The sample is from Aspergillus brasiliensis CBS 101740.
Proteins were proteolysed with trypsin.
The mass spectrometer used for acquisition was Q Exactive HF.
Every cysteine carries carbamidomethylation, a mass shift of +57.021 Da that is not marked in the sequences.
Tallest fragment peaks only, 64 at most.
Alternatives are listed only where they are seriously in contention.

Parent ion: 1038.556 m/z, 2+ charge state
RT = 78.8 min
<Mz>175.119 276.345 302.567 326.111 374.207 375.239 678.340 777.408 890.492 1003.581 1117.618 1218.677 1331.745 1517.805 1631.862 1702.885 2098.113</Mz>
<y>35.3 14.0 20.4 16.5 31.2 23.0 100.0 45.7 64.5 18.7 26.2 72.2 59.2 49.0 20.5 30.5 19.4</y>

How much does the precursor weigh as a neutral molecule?
The calculation (m/z − 1.00728) × 2 returns 2075.097 Da.

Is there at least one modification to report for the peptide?
Yes, it carries oxidation on M3.

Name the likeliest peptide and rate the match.
LLM[Oxidation]ANGELTNILVSTDVTR
Reliability: 0.99
Not ruled out: none in contention

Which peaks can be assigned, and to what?
y1 +R 175.119
y3 +VT 375.239
y6 +STD 678.340
y7 +V 777.408
y8 +L 890.492
y9 +I 1003.581
y10 +N 1117.618
y11 +T 1218.677
y12 +L 1331.745
y14 +GE 1517.805
y15 +N 1631.862
y16 +A 1702.885
b3 +LLM[Oxidation] 374.207

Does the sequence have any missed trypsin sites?
Zero.

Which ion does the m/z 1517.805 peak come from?
Ion: y14. m/z: 1517.805. Corresponds to the last 14 residues (GELTNILVSTDVTR), charge 1+.

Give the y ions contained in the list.
y1, y3, y6, y7, y8, y9, y10, y11, y12, y14, y15 and y16.